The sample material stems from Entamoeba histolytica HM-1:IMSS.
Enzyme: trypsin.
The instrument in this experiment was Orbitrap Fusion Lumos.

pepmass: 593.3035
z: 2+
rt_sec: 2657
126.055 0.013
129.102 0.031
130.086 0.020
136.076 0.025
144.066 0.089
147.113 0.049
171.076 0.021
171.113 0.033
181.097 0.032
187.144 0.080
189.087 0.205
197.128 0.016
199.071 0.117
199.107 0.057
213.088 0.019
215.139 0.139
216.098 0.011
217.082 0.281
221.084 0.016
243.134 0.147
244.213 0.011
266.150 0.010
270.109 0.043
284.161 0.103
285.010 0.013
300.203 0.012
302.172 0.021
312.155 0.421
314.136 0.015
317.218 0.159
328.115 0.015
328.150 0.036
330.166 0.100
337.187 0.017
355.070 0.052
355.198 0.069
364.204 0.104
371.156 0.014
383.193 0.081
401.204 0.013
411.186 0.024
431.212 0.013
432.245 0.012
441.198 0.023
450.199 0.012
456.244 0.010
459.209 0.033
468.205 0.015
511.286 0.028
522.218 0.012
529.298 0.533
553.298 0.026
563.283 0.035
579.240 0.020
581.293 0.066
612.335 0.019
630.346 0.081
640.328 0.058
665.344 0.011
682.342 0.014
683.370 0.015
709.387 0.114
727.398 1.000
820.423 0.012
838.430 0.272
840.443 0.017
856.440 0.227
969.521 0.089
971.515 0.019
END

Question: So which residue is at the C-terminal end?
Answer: Lysine, i.e. K.

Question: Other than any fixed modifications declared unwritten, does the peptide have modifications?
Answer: Modifications to report: none.

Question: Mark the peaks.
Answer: {"y1 +K": 147.113, "y3 +GI": 317.218, "y4 +D": 432.245, "y5 +P": 529.298, "y6 +T": 630.346, "y7 +P": 727.398, "y7^2": 364.204, "y8 +E": 856.440, "y9 +I": 969.521, "b2 +DT": 217.082, "b3 +I": 330.166, "b4 +E": 459.209, "y1-H2O": 129.102, "y1-NH3": 130.086, "y5-H2O": 511.286, "y6-H2O": 612.335, "y7-H2O": 709.387, "y7-H2O^2": 355.198, "y8-H2O": 838.430, "b2-H2O": 199.071, "b3-H2O": 312.155, "b4-H2O": 441.198, "a2": 189.087, "a3": 302.172, "a4": 431.212, "internal GI": 171.113, "internal PT-H2O": 181.097, "internal TI-CO": 187.144, "internal TI-H2O": 197.128, "internal PT": 199.107, "internal PD": 213.088, "internal TI": 215.139, "internal IE": 243.134, "internal PDG": 270.109, "internal TPD": 314.136, "internal EPT": 328.150, "internal TPDG": 371.156, "internal PDGI": 383.193, "internal PTPD": 411.186, "internal PTPDG": 468.205, "internal PTPDGI": 581.293}

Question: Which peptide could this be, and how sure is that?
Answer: DTIEPTPDGIK [very strong]

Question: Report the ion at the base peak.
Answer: At m/z 727.398 the ion is y7, which denotes the last 7 residues (PTPDGIK), charge 1+.

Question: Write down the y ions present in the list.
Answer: y1, y3, y4, y5, y6, y7, y8 and y9.

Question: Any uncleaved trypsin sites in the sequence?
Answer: No missed sites.

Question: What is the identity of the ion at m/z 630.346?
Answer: The peak at m/z 630.346 is y6: the last 6 residues (TPDGIK), charge 1+.